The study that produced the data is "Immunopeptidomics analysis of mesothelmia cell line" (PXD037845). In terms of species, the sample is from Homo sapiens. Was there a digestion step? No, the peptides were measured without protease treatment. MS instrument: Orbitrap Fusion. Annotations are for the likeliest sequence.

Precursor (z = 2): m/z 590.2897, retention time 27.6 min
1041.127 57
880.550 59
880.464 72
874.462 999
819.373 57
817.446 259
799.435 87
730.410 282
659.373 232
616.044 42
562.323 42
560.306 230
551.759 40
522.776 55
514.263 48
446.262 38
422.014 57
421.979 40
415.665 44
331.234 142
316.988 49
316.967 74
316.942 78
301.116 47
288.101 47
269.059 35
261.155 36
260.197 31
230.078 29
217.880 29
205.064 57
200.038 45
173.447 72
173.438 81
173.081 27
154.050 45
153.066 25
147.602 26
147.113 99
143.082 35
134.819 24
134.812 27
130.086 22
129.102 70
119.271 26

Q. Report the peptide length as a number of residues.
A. Length: 12 residues.

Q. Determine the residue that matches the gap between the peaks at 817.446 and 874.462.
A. The observed gap, 57.016, agrees with the residue mass of glycine (G), 57.021.

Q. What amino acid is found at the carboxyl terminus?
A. K, lysine.

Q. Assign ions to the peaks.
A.
147.113,y1+ +K
260.197,y2+ +L
331.234,y3+ +A
446.262,y4+ +D
560.306,y5+ +N
659.373,y6+ +V
730.410,y7+ +A
817.446,y8+ +S
874.462,y9+ +G
129.102,y1-H2O+
130.086,y1-NH3+
799.435,y8-H2O+
288.101,b3-H2O+
205.064,int M[Oxidation]G
230.078,int ND
301.116,int NDA

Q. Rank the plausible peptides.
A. ASM[Oxidation]GSAVNDALK (99%)

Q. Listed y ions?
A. y1, y2, y3, y4, y5, y6, y7, y8 and y9.

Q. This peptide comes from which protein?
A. Homeobox protein Meis2 (MEIS2, O14770), residues 63 to 74.

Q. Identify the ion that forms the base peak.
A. m/z 874.462 is labelled y9+, which refers to the last 9 residues (GSAVNDALK), charge 1+.